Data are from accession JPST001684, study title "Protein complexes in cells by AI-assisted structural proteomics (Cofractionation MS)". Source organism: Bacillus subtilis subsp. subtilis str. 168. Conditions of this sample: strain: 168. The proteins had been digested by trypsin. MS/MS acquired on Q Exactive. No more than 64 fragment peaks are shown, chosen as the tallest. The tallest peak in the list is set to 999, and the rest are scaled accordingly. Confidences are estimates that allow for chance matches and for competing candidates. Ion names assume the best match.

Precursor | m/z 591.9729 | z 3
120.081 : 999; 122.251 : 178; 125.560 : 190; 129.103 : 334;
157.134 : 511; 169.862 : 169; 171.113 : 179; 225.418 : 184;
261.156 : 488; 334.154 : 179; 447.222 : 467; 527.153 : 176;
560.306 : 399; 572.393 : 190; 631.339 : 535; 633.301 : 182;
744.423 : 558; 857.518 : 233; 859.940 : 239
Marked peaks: 261.156 = y2 +NK; 447.222 = y4 +GE; 560.306 = y5 +L; 631.339 = y6 +A; 744.423 = y7 +I; 857.518 = y8 +I; 129.103 = y1-H2O; 171.113 = int. LG
Sequence: ITEMDAANAIIALGENK
Match confidence: probable, 90%
Lower-ranked matches: none close
PTMs: none | Intensity explained: 50% | Bonds covered: 6 of 16 | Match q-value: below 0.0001 | Protein: ATP-dependent RecD2 DNA helicase (recD2, O34481) | Protein's organism: Bacillus subtilis | Measured neutral mass: 1772.897 Da | Order not shown by the fragments: I1-A9, G14-E15, N16-K17